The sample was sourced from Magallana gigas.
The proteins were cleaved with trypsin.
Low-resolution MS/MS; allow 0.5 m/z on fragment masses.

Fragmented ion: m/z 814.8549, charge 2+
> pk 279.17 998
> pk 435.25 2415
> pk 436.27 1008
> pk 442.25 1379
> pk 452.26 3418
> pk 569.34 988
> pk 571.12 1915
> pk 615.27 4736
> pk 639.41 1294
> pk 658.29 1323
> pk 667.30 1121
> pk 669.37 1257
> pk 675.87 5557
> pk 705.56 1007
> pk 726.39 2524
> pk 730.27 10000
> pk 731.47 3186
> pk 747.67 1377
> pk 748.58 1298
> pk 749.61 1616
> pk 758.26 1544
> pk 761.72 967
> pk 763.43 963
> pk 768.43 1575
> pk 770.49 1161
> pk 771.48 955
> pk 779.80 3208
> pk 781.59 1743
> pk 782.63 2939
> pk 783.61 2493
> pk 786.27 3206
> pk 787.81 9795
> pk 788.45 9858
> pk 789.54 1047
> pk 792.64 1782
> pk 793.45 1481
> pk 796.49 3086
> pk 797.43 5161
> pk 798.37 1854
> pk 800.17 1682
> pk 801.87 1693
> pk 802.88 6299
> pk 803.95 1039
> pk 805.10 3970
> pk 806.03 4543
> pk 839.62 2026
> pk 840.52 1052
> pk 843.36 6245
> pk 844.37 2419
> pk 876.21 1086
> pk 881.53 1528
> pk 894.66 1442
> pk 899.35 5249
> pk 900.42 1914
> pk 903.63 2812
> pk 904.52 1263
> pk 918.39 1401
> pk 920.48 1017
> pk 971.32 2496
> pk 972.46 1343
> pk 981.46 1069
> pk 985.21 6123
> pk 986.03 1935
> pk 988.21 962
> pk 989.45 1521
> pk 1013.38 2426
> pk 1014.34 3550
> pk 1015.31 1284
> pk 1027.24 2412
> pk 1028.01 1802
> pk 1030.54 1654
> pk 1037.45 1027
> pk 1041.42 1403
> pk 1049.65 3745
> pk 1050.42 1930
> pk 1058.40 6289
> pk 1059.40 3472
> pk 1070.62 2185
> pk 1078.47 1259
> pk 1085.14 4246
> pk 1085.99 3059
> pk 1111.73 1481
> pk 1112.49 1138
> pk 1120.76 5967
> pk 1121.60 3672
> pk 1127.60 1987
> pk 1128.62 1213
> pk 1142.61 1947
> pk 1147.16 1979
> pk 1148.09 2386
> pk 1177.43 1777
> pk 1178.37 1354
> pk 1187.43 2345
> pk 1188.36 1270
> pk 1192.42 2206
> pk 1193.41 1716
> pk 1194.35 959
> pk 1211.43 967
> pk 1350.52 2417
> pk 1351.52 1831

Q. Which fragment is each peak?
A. 730.27: y(5) | 1058.40: y(8) | 843.36: y(6) | 675.87: y(10)++ | 899.35: b(7) | 615.27: y(4) | 806.03: precursor-H2O++ | 1014.34: b(8) | 1059.40: y(8) M+1 | 452.26: y(3) | 786.27: b(6) | 731.47: y(5) M+1 | 971.32: y(7) | 844.37: y(6) M+1 | 1350.52: y(10) | 1187.43: y(9) | 571.12: b(4) | 900.42: b(7) M+1 | 1351.52: y(10) M+1 | 1177.43: b(9) | 1041.42: y(8)-NH3 | 442.25: b(3) | 1178.37: b(9) M+1 | 972.46: y(7) M+1 | 658.29: b(5) | 1015.31: b(8) M+1 | 1188.36: y(9) M+1 | 279.17: b(2)

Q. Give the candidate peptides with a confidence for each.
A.
  MFYESQIDYYNR: firm, 99%

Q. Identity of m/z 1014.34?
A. You are looking at b(8) at m/z 1014.34, which corresponds to the first 8 residues (MFYESQID), charge 1+.